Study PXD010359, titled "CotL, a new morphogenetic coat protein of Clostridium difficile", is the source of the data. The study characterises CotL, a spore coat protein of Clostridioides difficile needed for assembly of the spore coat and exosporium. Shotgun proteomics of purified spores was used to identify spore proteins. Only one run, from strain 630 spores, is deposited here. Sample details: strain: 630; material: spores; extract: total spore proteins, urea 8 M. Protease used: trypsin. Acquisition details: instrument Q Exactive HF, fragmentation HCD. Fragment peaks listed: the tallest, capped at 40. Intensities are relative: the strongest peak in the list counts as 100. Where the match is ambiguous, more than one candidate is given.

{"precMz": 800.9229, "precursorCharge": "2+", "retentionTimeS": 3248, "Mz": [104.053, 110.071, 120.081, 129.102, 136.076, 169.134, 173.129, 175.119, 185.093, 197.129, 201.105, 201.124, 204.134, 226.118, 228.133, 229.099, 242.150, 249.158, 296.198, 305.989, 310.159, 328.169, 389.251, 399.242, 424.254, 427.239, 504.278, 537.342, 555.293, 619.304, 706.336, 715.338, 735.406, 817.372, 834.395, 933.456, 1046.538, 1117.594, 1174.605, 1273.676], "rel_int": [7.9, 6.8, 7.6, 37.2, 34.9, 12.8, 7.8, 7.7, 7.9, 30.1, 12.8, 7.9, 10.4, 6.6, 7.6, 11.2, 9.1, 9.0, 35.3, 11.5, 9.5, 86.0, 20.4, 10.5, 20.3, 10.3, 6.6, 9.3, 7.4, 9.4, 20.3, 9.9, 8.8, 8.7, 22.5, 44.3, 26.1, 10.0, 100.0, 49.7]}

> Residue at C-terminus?
Lysine, i.e. K.

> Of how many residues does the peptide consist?
The peptide has 16 residues.

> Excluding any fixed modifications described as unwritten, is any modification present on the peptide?
Nope.

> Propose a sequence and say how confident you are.
MPVVGALVQSDDGKGK, probability 99%

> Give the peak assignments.
204.134 [y2]; 389.251 [y4]; 504.278 [y5]; 619.304 [y6]; 706.336 [y7]; 834.395 [y8]; 933.456 [y9]; 1046.538 [y10]; 1117.594 [y11]; 1174.605 [y12]; 1273.676 [y13]; 735.406 [y15^2]; 229.099 [b2]; 328.169 [b3]; 427.239 [b4]; 555.293 [b6]; 129.102 [y1-18]; 817.372 [y8-17]; 310.159 [b3-18]; 201.105 [a2]; 399.242 [a4]; 169.134 [int. PV-28]; 197.129 [int. PV]; 228.133 [int. VQ]; 242.150 [int. GAL]; 296.198 [int. PVV]; 424.254 [int. PVVGA]; 537.342 [int. PVVGAL]; 104.053 [immonium M]